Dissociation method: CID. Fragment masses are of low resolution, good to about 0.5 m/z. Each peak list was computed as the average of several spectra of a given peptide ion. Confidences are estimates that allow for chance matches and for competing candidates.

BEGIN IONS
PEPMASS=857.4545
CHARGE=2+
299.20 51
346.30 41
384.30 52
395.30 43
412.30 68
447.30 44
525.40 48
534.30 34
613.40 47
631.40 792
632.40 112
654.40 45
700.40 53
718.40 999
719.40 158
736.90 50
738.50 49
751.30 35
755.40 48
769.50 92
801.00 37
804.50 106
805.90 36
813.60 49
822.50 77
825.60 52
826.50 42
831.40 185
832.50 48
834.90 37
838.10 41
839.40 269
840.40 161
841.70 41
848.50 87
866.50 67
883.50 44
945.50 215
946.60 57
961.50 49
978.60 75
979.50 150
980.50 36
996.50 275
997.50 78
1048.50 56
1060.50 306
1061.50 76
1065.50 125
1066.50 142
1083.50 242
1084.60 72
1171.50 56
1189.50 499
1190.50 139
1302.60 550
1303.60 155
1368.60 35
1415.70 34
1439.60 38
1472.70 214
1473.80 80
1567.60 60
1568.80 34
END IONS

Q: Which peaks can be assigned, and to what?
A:
y7	718.40
y6	631.40
y12	1302.60
y11	1189.50
y10	1060.50
b9	996.50
b10	1083.50
y9	945.50
y14	1472.70
y8	831.40
y7 13C	719.40
y12 13C	1303.60
b9-NH3	979.50
b10-NH3	1066.50
y11 13C	1190.50
b10-H2O	1065.50
y6 13C	632.40
b7	769.50
prec-H2O²⁺	848.50
y14 13C	1473.80
b9 13C	997.50
y10 13C	1061.50
b9-H2O	978.60
b10 13C	1084.60
b4	412.30
b8-NH3	866.50
y9 13C	946.60
y11-H2O	1171.50
y7-H2O	700.40
a4	384.30
b3	299.20
y14²⁺	736.90
y8 13C	832.50
b5	525.40
b6	654.40
y4	447.30
b8	883.50
b4-NH3	395.30
y3	346.30
b14	1439.60
y15²⁺	801.00
b9-NH3 13C	980.50
b7-H2O	751.30
b13	1368.60
y5	534.30
y13	1415.70

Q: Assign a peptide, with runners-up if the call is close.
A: LQGIIEDNISPSTAQK
Reliability: high